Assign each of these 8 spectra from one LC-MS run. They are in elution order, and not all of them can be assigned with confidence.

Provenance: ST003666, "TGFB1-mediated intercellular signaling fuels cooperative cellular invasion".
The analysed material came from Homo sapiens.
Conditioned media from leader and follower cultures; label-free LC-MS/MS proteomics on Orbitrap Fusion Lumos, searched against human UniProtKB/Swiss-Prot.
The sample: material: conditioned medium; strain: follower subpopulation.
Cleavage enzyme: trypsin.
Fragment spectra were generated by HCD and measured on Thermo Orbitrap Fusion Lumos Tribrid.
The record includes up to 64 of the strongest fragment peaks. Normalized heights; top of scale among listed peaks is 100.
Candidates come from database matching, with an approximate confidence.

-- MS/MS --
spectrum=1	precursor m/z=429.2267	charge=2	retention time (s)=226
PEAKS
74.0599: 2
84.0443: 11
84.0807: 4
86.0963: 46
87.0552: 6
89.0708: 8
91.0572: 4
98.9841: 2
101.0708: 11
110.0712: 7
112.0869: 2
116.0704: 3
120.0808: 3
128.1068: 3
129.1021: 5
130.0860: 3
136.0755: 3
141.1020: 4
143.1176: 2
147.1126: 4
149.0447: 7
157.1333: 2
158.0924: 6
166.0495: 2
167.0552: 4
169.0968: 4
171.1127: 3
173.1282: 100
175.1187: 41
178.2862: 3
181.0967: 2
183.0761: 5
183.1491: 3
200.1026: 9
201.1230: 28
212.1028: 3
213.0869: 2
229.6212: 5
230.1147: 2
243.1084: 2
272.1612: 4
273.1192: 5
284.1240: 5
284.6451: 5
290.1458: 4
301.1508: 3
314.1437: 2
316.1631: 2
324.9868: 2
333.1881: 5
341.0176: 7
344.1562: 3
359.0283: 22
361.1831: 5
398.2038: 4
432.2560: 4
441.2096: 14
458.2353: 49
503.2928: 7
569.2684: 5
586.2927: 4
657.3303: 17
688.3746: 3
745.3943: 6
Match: SLAQPADR
Estimated probability: 0.99
Modified residues: none | Theoretical neutral mass: 856.4403 Da | Bonds covered: 6 of 7 | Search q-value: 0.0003 | Protein match: C-type lectin domain family 11 member A (CLEC11A, Q9Y240) | Termini: one end was not made by the enzyme
Peak identities:
84.0443 → immonium Q-NH3
86.0963 → immonium L/I
101.0708 → immonium Q
112.0869 → immonium R-NH3
141.1020 → internal PA-CO
158.0924 → y1-NH3+
169.0968 → internal PA
173.1282 → a2+
175.1187 → y1+
200.1026 → internal AQ
201.1230 → b2+
229.6212 → y4++
272.1612 → b3+
273.1192 → y2-NH3+
284.1240 → internal PAD
284.6451 → y5-H2O++
290.1458 → y2+
344.1562 → y3-NH3+
361.1831 → y3+
441.2096 → y4-NH3+
458.2353 → y4+
569.2684 → y5-NH3+
586.2927 → y5+
657.3303 → y6+

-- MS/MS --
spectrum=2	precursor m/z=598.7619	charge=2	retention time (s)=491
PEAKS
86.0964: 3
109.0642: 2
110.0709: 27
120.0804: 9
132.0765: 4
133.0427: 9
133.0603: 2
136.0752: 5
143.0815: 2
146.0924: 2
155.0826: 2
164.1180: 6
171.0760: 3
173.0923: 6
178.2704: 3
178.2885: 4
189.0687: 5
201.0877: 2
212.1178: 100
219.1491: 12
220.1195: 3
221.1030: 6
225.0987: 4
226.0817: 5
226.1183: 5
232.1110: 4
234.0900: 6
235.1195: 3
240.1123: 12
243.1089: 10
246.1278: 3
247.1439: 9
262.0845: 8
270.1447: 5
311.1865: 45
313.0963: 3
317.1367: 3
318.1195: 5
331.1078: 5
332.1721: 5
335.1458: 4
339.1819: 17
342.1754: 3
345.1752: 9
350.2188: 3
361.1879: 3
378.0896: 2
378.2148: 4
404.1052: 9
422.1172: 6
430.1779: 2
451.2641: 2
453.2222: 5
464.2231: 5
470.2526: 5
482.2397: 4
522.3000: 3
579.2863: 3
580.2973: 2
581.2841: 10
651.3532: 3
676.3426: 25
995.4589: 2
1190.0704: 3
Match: SNMPDGFIC[Carbamidomethyl]R
Estimated probability: 0.25
Other candidates: anything else (confidence 0.75)
Peak identities:
86.0964 → immonium L/I
120.0804 → immonium F
133.0427 → immonium C(cam)
317.1367 → y2-H2O+
318.1195 → y2-NH3+
335.1458 → y2+
430.1779 → b4+
995.4589 → y8+

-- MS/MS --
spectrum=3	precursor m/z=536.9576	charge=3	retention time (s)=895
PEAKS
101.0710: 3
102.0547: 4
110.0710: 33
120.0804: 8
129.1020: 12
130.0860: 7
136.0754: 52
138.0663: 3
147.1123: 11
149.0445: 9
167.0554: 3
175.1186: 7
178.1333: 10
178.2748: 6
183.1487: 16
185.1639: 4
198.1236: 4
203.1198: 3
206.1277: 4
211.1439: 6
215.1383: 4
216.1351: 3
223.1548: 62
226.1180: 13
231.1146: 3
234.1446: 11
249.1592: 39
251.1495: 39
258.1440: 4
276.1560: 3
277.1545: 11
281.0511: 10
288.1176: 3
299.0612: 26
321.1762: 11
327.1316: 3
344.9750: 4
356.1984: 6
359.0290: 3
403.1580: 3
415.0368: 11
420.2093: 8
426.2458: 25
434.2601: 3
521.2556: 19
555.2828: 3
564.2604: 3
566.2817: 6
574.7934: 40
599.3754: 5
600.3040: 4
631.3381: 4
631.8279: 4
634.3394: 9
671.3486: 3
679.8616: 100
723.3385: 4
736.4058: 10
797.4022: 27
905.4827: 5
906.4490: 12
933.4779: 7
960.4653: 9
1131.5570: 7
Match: HLPIPQPDREPPGR
Estimated probability: 0.99
Modified residues: none | Theoretical neutral mass: 1607.8532 Da | Bonds covered: 8 of 13 | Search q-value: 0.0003 | Protein match: Latent-transforming growth factor beta-binding protein 2 (LTBP2, Q14767) | Termini: one end was not made by the enzyme
Peak identities:
101.0710 → immonium Q
102.0547 → immonium E
110.0710 → immonium H
175.1186 → y1+
183.1487 → internal LP-CO
198.1236 → internal PQ-CO
211.1439 → internal LP
223.1548 → a2+
226.1180 → internal PQ
251.1495 → b2+
356.1984 → y6++
426.2458 → y4+
555.2828 → y5+
566.2817 → y10-NH3++
574.7934 → y10++
631.3381 → y11++
671.3486 → y12-NH3++
679.8616 → y12++
723.3385 → internal PQPDRE
736.4058 → y13++
906.4490 → y8-NH3+
1131.5570 → y10-NH3+

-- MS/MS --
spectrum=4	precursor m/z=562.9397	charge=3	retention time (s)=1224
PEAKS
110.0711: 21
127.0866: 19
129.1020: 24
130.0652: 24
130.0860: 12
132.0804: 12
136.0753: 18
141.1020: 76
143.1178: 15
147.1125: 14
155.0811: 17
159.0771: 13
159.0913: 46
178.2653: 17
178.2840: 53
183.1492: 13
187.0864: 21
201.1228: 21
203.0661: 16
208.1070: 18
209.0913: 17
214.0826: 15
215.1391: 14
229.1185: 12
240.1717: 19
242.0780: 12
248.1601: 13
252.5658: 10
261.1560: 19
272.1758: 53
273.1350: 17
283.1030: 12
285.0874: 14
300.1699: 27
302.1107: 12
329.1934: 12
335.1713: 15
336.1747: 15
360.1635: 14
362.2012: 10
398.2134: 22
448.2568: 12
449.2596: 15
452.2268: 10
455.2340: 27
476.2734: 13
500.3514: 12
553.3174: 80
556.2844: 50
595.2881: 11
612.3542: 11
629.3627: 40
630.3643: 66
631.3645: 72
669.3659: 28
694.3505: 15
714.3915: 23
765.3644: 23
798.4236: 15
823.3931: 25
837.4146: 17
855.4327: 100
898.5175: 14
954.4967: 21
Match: LWDSGSSVGEITGHNK
Estimated probability: 0.99
Modified residues: none | Theoretical neutral mass: 1685.8009 Da | Bonds covered: 9 of 15 | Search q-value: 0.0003 | Protein match: WD repeat-containing protein 1 (WDR1, O75083) | Termini: one end was not made by the enzyme
Peak identities:
110.0711 → immonium H
129.1020 → y1-H2O+
130.0860 → y1-NH3+
147.1125 → y1+
159.0913 → immonium W
261.1560 → y2+
272.1758 → a2+
300.1699 → b2+
398.2134 → y3+
455.2340 → y4+
556.2844 → y5+
669.3659 → y6+
837.4146 → y8-H2O+
855.4327 → y8+
954.4967 → y9+

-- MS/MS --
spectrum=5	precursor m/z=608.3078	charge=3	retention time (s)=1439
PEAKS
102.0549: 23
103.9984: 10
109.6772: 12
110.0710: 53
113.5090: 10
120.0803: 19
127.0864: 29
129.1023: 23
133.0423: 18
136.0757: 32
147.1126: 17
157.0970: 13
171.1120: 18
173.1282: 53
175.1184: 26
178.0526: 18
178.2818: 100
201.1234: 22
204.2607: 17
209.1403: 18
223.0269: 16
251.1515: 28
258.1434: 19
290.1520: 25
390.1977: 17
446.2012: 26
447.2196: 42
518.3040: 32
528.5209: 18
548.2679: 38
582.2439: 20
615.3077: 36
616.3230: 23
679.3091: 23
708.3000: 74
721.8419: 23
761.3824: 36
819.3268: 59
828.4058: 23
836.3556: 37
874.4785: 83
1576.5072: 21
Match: IGPIHLNEIQC[Carbamidomethyl]TGNEK
Estimated probability: 0.99
Modified residues: carbamidomethylation on C11 | Theoretical neutral mass: 1821.9043 Da | Bonds covered: 10 of 15 | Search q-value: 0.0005 | Protein match: Lysyl oxidase homolog 2 (LOXL2, Q9Y4K0) | Termini: one end was not made by the enzyme
Peak identities:
102.0549 → immonium E
110.0710 → immonium H
129.1023 → y1-H2O+
133.0423 → immonium C(cam)
147.1126 → y1+
171.1120 → b2+
251.1515 → internal IH
258.1434 → y2-H2O+
390.1977 → y3+
447.2196 → y4+
518.3040 → b5+
548.2679 → y5+
708.3000 → y6+
721.8419 → y12++
819.3268 → y7-NH3+
836.3556 → y7+
874.4785 → b8+

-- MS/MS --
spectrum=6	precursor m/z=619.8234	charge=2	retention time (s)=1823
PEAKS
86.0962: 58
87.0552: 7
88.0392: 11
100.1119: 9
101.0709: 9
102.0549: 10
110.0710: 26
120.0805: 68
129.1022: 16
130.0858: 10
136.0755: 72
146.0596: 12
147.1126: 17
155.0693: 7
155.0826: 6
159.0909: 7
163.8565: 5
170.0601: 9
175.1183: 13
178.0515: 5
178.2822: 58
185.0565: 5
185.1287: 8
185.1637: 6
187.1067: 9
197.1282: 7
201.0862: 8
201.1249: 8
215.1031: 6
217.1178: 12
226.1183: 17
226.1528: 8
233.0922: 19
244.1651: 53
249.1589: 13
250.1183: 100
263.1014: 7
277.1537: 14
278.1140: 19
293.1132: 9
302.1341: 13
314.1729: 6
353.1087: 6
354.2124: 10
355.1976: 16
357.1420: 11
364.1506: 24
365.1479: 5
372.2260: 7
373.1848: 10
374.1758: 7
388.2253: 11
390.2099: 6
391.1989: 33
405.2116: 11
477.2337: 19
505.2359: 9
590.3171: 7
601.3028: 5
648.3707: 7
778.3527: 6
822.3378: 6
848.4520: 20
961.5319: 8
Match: NYLAEYLQPK
Estimated probability: 0.99
Modified residues: none | Theoretical neutral mass: 1237.6343 Da | Bonds covered: 6 of 9 | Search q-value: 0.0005 | Protein match: Transforming growth factor beta receptor type 3 (TGFBR3, Q03167) | Termini: one end was not made by the enzyme
Peak identities:
86.0962 → immonium L/I
87.0552 → a1+
101.0709 → immonium Q
102.0549 → immonium E
129.1022 → y1-H2O+
130.0858 → y1-NH3+
136.0755 → immonium Y
147.1126 → y1+
185.1287 → internal LA
201.0862 → internal AE
226.1183 → internal QP
226.1528 → y2-H2O+
244.1651 → y2+
249.1589 → internal YL-CO
250.1183 → a2+
277.1537 → internal YL
278.1140 → b2+
293.1132 → internal EY
314.1729 → internal LAE
354.2124 → y3-H2O+
355.1976 → y3-NH3+
364.1506 → internal AEY
372.2260 → y3+
373.1848 → b3-H2O+
374.1758 → b3-NH3+
391.1989 → b3+
405.2116 → internal YLQ
477.2337 → internal YLAE
648.3707 → y5+
848.4520 → y7+
961.5319 → y8+

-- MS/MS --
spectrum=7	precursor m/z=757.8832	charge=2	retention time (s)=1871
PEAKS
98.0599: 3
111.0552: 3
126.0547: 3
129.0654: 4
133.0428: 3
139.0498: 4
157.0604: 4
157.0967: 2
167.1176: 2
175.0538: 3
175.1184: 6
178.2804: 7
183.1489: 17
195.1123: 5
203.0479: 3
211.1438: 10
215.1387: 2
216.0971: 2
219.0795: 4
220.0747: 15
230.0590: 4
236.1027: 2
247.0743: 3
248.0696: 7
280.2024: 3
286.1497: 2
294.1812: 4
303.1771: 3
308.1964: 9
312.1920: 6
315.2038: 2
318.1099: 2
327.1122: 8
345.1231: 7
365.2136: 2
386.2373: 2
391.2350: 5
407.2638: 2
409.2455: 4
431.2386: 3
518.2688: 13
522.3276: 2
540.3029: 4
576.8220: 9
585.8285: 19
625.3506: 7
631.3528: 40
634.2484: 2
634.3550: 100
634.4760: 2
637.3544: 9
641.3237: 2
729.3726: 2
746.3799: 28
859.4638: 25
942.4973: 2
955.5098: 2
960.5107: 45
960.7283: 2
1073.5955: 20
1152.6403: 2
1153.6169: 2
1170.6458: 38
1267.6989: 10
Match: C[Carbamidomethyl]SPPLTLDLSQQR
Estimated probability: 0.99
Modified residues: carbamidomethylation on C1 | Theoretical neutral mass: 1513.7559 Da | Bonds covered: 11 of 12 | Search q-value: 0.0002 | Protein match: Latent-transforming growth factor beta-binding protein 2 (LTBP2, Q14767) | Termini: one end was not made by the enzyme
Peak identities:
133.0428 → a1+
167.1176 → internal PP-CO
175.1184 → y1+
183.1489 → internal PL-CO
195.1123 → internal PP
211.1438 → internal PL
215.1387 → internal LT
216.0971 → internal SQ
220.0747 → a2+
230.0590 → b2-H2O+
248.0696 → b2+
286.1497 → y2-NH3+
294.1812 → internal PLT-H2O
303.1771 → y2+
308.1964 → internal PPL
312.1920 → internal PLT
327.1122 → b3-H2O+
345.1231 → b3+
409.2455 → internal PPLT
431.2386 → y3+
518.2688 → y4+
522.3276 → internal PPLTL
540.3029 → internal PLTLD
576.8220 → y10-H2O++
585.8285 → y10++
625.3506 → y11-H2O++
631.3528 → y5+
634.3550 → y11++
637.3544 → internal PPLTLD
746.3799 → y6+
859.4638 → y7+
942.4973 → y8-H2O+
960.5107 → y8+
1073.5955 → y9+
1152.6403 → y10-H2O+
1153.6169 → y10-NH3+
1170.6458 → y10+
1267.6989 → y11+

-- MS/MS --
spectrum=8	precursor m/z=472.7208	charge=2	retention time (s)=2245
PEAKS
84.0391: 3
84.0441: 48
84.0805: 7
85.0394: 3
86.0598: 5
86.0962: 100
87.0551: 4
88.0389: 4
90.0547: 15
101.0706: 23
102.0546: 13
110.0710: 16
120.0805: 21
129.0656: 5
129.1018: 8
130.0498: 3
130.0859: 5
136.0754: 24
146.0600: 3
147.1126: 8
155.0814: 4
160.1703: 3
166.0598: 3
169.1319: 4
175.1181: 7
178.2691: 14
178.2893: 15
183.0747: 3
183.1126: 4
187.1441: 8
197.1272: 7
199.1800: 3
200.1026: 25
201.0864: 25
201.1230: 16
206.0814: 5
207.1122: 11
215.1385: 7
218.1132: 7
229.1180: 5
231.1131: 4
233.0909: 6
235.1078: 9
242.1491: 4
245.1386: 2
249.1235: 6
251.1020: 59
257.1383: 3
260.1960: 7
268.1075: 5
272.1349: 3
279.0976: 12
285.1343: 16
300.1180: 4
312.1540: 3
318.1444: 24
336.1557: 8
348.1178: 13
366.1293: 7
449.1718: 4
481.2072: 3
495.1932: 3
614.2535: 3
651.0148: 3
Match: DYSFTIQA
Estimated probability: 0.50
Other candidates: anything else (confidence 0.50)
Peak identities:
84.0441 → immonium Q-NH3
86.0962 → immonium L/I
88.0389 → a1+
90.0547 → y1+
101.0706 → immonium Q
120.0805 → immonium F
136.0754 → immonium Y
187.1441 → internal TI-CO
197.1272 → internal TI-H2O
200.1026 → y2-H2O+
201.0864 → y2-NH3+
207.1122 → internal SF-CO
215.1385 → internal TI
218.1132 → y2+
231.1131 → internal FT-H2O
235.1078 → internal SF
242.1491 → internal IQ
249.1235 → internal FT
251.1020 → a2+
279.0976 → b2+
318.1444 → internal SFT-H2O
336.1557 → internal SFT
348.1178 → b3-H2O+
366.1293 → b3+